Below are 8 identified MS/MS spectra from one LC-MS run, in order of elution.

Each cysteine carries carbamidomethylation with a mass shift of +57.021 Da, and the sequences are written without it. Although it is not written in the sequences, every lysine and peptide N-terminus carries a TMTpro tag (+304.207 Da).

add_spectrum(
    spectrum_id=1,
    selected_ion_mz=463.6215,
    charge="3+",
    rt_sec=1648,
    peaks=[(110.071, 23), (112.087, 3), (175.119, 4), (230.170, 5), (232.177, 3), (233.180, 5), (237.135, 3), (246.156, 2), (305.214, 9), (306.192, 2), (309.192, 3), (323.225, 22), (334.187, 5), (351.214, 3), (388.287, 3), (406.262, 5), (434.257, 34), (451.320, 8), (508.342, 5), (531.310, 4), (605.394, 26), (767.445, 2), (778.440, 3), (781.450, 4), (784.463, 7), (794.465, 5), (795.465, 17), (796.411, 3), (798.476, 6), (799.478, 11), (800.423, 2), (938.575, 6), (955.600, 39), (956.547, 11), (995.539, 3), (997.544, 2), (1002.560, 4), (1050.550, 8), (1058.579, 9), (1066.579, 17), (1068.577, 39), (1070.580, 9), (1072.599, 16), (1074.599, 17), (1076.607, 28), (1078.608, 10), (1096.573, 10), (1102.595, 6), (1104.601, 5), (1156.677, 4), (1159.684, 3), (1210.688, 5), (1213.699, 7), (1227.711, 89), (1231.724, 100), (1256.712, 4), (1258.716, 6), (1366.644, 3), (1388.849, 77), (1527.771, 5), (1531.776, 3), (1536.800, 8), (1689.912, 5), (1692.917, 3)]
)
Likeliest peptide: EPPRPGK [probable, 95%]
Annotation: 112.087 -> Imm-R-NH3; 305.214 -> cleaved tag; 406.262 -> a1+; 434.257 -> b1+; 451.320 -> y1+; 508.342 -> y2+; 531.310 -> b2+; 605.394 -> y3+; 784.463 -> b4+; 938.575 -> y6-NH3+; 955.600 -> y6+; 1388.849 -> precursor+

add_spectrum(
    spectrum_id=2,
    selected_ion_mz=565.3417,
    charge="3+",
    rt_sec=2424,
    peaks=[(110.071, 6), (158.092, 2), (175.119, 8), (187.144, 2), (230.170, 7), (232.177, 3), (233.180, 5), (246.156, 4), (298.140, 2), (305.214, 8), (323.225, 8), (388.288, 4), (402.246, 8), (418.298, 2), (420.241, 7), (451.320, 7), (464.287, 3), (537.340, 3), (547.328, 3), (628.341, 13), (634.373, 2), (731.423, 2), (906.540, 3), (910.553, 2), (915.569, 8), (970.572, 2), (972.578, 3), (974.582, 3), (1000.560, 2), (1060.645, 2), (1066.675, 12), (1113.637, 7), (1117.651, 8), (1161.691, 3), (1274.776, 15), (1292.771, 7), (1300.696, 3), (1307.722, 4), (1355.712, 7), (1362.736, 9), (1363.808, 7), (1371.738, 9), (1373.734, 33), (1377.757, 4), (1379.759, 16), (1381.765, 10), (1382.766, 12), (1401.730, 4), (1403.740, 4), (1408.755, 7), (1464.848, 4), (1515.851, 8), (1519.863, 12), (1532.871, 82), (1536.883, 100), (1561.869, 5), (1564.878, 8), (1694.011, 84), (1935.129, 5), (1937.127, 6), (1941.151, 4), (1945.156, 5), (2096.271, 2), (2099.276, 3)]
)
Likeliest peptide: DLTKPEAVGR [probable, 90%]
Annotation: 158.092 -> y1-NH3+; 175.119 -> y1+; 305.214 -> cleaved tag; 402.246 -> y4+; 420.241 -> b1+; 628.341 -> y6+; 634.373 -> b3+; 1060.645 -> y7+; 1066.675 -> b4+; 1161.691 -> y8+; 1274.776 -> y9+; 1292.771 -> b6+; 1363.808 -> b7+; 1694.011 -> precursor+

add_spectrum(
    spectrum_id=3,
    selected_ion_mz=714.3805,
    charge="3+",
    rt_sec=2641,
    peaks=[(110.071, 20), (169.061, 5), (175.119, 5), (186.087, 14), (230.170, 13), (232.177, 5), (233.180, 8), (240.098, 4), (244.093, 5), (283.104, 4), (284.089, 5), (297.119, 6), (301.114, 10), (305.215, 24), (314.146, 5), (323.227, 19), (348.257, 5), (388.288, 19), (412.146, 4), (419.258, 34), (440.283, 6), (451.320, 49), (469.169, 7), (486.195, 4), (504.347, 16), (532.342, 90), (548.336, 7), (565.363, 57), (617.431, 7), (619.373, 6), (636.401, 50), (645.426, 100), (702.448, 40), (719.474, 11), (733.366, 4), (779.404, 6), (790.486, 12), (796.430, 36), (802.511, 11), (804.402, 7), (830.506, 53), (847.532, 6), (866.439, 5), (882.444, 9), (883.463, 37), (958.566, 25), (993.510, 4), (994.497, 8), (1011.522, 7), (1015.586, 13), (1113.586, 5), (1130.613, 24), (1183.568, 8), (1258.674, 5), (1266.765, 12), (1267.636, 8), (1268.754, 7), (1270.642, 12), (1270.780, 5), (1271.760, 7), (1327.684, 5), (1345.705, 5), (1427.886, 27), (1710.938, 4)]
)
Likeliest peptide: NIIGQQGDQSCANK [secure, 99%]
Annotation: 186.087 -> int. GQ; 244.093 -> int. DQ; 301.114 -> int. QGD; 305.215 -> cleaved tag; 314.146 -> int. GQQ; 419.258 -> b1+; 451.320 -> y1+; 504.347 -> a2+; 532.342 -> b2+; 548.336 -> y2-NH3+; 565.363 -> y2+; 617.431 -> a3+; 619.373 -> y3-NH3+; 636.401 -> y3+; 645.426 -> b3+; 702.448 -> b4+; 779.404 -> y4-NH3+; 796.430 -> y4+; 802.511 -> a5+; 830.506 -> b5+; 866.439 -> y5-NH3+; 883.463 -> y5+; 958.566 -> b6+; 993.510 -> y6-H2O+; 994.497 -> y6-NH3+; 1011.522 -> y6+; 1015.586 -> b7+; 1113.586 -> b8-NH3+; 1130.613 -> b8+; 1183.568 -> y8+; 1258.674 -> b9+; 1327.684 -> b10-H2O+; 1345.705 -> b10+

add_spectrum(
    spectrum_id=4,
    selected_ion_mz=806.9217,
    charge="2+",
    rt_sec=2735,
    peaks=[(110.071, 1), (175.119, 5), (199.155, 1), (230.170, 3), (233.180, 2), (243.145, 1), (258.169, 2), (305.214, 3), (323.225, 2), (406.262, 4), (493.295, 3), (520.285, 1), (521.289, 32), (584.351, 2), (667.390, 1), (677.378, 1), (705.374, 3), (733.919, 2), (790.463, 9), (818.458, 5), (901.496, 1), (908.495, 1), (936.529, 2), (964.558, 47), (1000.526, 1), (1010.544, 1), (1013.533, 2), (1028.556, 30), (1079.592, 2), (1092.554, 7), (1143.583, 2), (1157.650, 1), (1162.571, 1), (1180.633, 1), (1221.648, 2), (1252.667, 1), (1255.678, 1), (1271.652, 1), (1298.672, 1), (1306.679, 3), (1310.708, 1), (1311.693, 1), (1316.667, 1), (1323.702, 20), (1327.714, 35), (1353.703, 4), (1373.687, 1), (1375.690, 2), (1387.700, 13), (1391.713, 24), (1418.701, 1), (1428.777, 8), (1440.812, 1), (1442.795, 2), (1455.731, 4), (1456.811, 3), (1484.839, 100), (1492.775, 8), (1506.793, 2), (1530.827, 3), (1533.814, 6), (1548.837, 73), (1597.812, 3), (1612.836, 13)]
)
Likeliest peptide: TDPSIM(ox)GGM(ox)IVR [probable, 90%]
Annotation: 175.119 -> y1+; 305.214 -> cleaved tag; 406.262 -> b1+; 493.295 -> a2+; 521.289 -> b2+; 584.351 -> y6-CH4SO+; 677.378 -> a4+; 705.374 -> b4+; 790.463 -> a5+; 818.458 -> b5+; 901.496 -> b6-CH4SO+; 1028.556 -> y10-CH4SO+; 1092.554 -> y10+; 1143.583 -> y11-CH4SO+; 1162.571 -> b9-CH4SO+; 1612.836 -> precursor+

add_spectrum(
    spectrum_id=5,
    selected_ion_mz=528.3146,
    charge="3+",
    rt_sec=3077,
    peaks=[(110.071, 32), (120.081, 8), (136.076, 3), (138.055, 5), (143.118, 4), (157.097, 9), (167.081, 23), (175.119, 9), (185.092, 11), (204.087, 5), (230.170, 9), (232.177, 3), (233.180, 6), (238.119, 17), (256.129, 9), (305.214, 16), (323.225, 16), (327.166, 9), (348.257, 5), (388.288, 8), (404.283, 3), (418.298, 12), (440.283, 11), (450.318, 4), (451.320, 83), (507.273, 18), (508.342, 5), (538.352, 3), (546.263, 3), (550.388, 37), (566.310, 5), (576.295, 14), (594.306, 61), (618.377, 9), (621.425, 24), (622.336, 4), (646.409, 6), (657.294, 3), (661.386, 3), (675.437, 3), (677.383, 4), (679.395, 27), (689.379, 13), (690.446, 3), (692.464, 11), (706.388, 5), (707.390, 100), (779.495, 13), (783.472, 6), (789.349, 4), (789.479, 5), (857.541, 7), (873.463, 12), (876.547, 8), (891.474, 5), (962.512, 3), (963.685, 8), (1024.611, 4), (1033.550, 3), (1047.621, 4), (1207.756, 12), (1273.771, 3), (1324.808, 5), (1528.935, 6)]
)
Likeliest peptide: SDSLPSAAVK [secure, 99%]
Annotation: 157.097 -> int. PS-CO; 167.081 -> int. PS-H2O; 185.092 -> int. PS; 238.119 -> int. PSA-H2O; 256.129 -> int. PSA; 305.214 -> cleaved tag; 327.166 -> int. PSAA; 451.320 -> y1+; 507.273 -> b2+; 550.388 -> y2+; 566.310 -> a3+; 576.295 -> b3-H2O+; 594.306 -> b3+; 621.425 -> y3+; 675.437 -> y4-NH3+; 679.395 -> a4+; 689.379 -> b4-H2O+; 692.464 -> y4+; 707.390 -> b4+; 779.495 -> y5+; 873.463 -> b6-H2O+; 876.547 -> y6+; 891.474 -> b6+; 962.512 -> b7+; 1033.550 -> b8+

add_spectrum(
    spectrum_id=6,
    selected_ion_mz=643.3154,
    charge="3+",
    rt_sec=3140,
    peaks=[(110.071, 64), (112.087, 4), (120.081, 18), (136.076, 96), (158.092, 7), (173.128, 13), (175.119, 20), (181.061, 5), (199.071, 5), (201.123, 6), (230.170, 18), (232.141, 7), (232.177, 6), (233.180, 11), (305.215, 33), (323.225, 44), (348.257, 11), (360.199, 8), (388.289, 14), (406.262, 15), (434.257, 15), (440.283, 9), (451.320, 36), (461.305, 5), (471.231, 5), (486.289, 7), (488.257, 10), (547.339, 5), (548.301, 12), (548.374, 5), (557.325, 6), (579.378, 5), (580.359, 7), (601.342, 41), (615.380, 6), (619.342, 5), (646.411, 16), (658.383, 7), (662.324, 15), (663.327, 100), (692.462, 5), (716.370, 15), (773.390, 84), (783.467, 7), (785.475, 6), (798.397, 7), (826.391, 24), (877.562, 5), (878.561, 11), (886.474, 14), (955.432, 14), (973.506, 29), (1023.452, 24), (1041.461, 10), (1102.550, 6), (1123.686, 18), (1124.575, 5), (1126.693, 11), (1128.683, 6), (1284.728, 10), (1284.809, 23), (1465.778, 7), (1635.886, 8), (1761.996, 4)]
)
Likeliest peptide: ENDYESIGDLQQGR [secure, 99%]
Annotation: 112.087 -> Imm-R-NH3; 136.076 -> Imm-Y; 158.092 -> y1-NH3+; 173.128 -> int. SI-CO; 175.119 -> y1+; 201.123 -> int. SI; 232.141 -> y2+; 305.215 -> cleaved tag; 360.199 -> y3+; 406.262 -> a1+; 434.257 -> b1+; 471.231 -> y4-NH3+; 488.257 -> y4+; 548.301 -> b2+; 601.342 -> y5+; 663.327 -> b3+; 716.370 -> y6+; 773.390 -> y7+; 798.397 -> a4+; 826.391 -> b4+; 886.474 -> y8+; 955.432 -> b5+; 973.506 -> y9+; 1102.550 -> y10+

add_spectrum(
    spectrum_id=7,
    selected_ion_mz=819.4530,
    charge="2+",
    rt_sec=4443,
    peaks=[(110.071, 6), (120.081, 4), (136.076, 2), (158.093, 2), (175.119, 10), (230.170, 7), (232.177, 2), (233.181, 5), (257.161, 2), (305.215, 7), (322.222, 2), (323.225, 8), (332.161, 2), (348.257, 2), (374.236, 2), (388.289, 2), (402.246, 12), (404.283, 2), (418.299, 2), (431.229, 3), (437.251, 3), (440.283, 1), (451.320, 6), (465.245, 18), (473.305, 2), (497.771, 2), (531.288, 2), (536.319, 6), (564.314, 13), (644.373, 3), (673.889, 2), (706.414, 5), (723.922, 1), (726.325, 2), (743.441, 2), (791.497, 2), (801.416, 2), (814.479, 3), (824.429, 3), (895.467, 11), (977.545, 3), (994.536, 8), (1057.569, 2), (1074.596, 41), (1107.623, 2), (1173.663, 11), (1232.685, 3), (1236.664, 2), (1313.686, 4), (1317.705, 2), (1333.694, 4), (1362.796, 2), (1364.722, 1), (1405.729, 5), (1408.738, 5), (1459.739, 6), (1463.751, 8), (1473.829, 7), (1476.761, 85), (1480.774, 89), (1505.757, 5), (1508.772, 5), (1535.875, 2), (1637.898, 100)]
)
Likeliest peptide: CVPYAVIEGAVR [secure, 99%]
Annotation: 136.076 -> Imm-Y; 158.093 -> y1-NH3+; 175.119 -> y1+; 257.161 -> y2-NH3+; 305.215 -> cleaved tag; 332.161 -> int. PYA; 402.246 -> y4+; 431.229 -> int. VPYA; 437.251 -> a1+; 465.245 -> b1+; 531.288 -> y5+; 536.319 -> a2+; 564.314 -> b2+; 644.373 -> y6+; 743.441 -> y7+; 814.479 -> y8+; 824.429 -> b4+; 895.467 -> b5+; 977.545 -> y9+; 994.536 -> b6+; 1057.569 -> y10-NH3+; 1074.596 -> y10+; 1107.623 -> b7+; 1173.663 -> y11+; 1236.664 -> b8+; 1364.722 -> b10+; 1637.898 -> precursor+

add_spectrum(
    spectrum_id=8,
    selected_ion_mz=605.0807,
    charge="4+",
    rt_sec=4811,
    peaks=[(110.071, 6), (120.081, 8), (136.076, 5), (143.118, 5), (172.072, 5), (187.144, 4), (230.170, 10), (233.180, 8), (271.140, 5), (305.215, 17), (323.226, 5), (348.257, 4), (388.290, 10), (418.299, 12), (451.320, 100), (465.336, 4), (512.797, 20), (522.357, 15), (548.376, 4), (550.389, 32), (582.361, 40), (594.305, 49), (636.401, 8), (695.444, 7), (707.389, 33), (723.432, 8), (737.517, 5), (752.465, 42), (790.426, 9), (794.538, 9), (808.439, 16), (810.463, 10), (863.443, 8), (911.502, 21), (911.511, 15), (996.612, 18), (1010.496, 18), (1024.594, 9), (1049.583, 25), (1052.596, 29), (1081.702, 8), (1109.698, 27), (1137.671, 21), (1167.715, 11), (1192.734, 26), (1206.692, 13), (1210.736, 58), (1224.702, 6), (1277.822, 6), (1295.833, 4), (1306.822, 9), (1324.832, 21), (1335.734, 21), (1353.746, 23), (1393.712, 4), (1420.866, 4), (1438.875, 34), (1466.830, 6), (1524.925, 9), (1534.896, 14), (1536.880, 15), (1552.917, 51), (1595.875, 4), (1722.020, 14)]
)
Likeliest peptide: SSDLTSDLGNVLTSSNAK [secure, 99%]
Annotation: 271.140 -> int. GNV; 305.215 -> cleaved tag; 451.320 -> y1+; 512.797 -> y7++; 522.357 -> y2+; 594.305 -> b3+; 636.401 -> y3+; 707.389 -> b4+; 723.432 -> y4+; 790.426 -> b5-H2O+; 808.439 -> b5+; 810.463 -> y5+; 911.511 -> y6+; 1010.496 -> b7+; 1024.594 -> y7+; 1393.712 -> b11+

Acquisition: Sample origin: Rattus norvegicus. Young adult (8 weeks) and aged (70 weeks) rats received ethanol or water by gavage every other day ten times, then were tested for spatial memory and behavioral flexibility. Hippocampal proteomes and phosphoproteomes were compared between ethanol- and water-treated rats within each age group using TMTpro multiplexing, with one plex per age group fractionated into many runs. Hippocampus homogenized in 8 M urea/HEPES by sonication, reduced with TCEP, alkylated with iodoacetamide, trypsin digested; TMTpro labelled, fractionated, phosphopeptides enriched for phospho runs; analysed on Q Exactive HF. The sample: material: hippocampus; time: aged (70 weeks old at start); tmt mix: ethanol gavage and water gavage rats; fraction: 4. The proteins were cleaved with trypsin. What were the spectra measured on? Q Exactive HF.